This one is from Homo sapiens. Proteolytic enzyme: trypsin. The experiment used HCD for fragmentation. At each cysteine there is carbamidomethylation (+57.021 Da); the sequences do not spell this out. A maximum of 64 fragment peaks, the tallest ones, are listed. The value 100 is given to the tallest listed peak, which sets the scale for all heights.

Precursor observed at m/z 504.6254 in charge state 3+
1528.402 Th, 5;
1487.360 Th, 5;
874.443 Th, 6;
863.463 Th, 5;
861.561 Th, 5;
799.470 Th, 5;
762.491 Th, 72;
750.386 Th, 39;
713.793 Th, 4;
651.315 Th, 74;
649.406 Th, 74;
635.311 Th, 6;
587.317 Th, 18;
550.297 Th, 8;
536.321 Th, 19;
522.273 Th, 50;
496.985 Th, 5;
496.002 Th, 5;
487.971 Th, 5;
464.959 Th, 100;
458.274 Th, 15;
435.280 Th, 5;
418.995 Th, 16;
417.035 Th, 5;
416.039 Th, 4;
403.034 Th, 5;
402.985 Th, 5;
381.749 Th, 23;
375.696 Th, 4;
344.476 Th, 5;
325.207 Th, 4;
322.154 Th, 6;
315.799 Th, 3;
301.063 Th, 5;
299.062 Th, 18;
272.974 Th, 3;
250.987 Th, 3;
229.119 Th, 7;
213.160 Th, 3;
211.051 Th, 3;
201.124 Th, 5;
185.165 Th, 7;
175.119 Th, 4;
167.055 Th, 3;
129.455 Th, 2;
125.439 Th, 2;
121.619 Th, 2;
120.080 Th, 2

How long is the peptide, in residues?
It has 13 residues.

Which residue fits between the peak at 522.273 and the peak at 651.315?
The spacing comes out at 129.042. That corresponds to glutamate (E), residue mass 129.043.

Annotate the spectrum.
175.12 [y(1)], 185.17 [int. VI-CO], 201.12 [int. SI], 213.16 [int. VI], 229.12 [int. VE], 322.15 [y(2)], 325.21 [b(6)++], 375.70 [y(6)++], 381.75 [b(7)++], 458.27 [y(4)-CH4SO], 522.27 [y(4)], 536.32 [b(5)], 587.32 [y(5)-CH4SO], 649.41 [b(6)], 651.32 [y(5)], 750.39 [y(6)], 762.49 [b(7)], 799.47 [y(7)-CH4SO], 861.56 [b(8)], 863.46 [y(7)]

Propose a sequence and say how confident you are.
NPKPVILVESIM(ox)R
Certainty: 99%

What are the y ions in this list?
y1, y2, y4, y5, y6 and y7.

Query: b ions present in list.
b5, b6, b7 and b8.

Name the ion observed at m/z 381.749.
The peak at m/z 381.749 is b(7)++: the first 7 residues (NPKPVIL), charge 2+.

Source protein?
LHFPL tetraspan subfamily member 1 protein (LHFPL1, Q86WI0), residues 193 to 205.